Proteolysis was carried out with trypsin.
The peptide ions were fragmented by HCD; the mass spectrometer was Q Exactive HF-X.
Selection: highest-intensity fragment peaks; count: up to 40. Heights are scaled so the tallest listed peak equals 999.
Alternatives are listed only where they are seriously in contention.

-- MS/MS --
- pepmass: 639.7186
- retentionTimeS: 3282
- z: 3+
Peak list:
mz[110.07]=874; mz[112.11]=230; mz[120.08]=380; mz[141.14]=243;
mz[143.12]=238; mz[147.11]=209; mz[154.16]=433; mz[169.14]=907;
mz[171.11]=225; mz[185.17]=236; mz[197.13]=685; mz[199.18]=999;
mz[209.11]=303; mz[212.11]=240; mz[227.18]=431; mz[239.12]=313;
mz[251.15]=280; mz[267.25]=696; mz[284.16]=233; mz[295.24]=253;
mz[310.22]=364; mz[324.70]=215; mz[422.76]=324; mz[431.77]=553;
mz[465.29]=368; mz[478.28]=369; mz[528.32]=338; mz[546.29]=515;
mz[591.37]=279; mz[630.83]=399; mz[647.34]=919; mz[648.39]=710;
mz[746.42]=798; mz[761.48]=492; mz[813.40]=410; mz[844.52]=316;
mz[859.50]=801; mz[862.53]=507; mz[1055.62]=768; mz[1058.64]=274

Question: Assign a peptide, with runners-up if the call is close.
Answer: HLVQLGITPVLVTGDNIK (99%)

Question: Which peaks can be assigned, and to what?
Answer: 110.07 H immonium | 143.12 internal LG-CO | 147.11 y1 | 169.14 internal PV-CO | 171.11 internal LG | 197.13 internal PV | 251.15 b2 | 310.22 internal PVL | 324.70 b6++ | 422.76 b8-H2O++ | 431.77 b8++ | 478.28 b4 | 528.32 y10++ | 546.29 y5 | 591.37 b5 | 647.34 y6 | 648.39 b6 | 746.42 y7 | 761.48 b7 | 844.52 b8-H2O | 859.50 y8 | 862.53 b8 | 1055.62 y10 | 1058.64 b10